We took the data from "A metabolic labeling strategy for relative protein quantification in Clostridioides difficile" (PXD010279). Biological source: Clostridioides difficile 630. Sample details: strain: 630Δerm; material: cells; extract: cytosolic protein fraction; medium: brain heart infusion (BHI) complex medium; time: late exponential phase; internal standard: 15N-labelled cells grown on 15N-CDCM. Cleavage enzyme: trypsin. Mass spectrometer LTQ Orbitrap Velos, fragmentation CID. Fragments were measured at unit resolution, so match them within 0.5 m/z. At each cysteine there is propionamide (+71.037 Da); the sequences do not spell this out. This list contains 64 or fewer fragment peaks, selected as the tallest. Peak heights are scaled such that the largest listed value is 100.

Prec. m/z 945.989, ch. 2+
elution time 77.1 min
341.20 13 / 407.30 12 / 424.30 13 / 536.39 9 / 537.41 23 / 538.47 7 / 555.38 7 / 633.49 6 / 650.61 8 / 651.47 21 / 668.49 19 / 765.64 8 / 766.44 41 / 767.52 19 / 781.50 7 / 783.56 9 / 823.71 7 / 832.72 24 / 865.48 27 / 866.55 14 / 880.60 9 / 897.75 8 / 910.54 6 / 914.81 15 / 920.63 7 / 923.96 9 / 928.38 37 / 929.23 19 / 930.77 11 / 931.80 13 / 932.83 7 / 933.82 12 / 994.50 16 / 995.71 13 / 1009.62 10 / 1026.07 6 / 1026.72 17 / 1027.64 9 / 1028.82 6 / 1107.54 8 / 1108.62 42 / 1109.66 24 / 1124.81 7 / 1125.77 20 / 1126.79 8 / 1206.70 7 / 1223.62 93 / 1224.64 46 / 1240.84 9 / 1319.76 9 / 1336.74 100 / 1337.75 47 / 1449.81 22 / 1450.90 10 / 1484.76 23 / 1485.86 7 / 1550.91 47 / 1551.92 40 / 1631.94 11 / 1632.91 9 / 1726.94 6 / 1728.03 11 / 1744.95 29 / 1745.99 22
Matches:
1. NLITILDNEVDDEFIK (confident)
Calculated mass: 1889.9622 Da | Matched intensity: 82% | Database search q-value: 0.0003 | From protein: Phosphoglucomutase (pgmA, Q183L5) | Observed mass: 1889.963 Da | Stretches of unproven order: N1-L2
What each peak is: b3 = 341.20, y3 = 407.30, b4-H2O = 424.30, y4 = 536.39, b5-H2O = 537.41, b5 = 555.38, y5-H2O = 633.49, b6-H2O = 650.61, b6-NH3 or y5 = 651.47, b6 = 668.49, b7-H2O = 765.64, y6 = 766.44, y6 isotope = 767.52, b7 = 783.56, y14-H2O^2+ = 823.71, y14^2+ = 832.72, y7 = 865.48, y7 isotope = 866.55, b8-NH3 = 880.60, y8 = 994.50, b9-NH3 = 1009.62, b9 = 1026.72, b9 isotope = 1027.64, y9 = 1108.62, y9 isotope = 1109.66, b10 = 1125.77, b10 isotope = 1126.79, y10-NH3 = 1206.70, y10 = 1223.62, y10 isotope = 1224.64, b11 = 1240.84, y11-NH3 = 1319.76, y11 = 1336.74, y11 isotope = 1337.75, y12 = 1449.81, y12 isotope = 1450.90, b13 = 1484.76, b13 isotope = 1485.86, y13 = 1550.91, y13 isotope = 1551.92, b14 = 1631.94, b14 isotope = 1632.91, b15-H2O = 1726.94, b15 = 1744.95, b15 isotope = 1745.99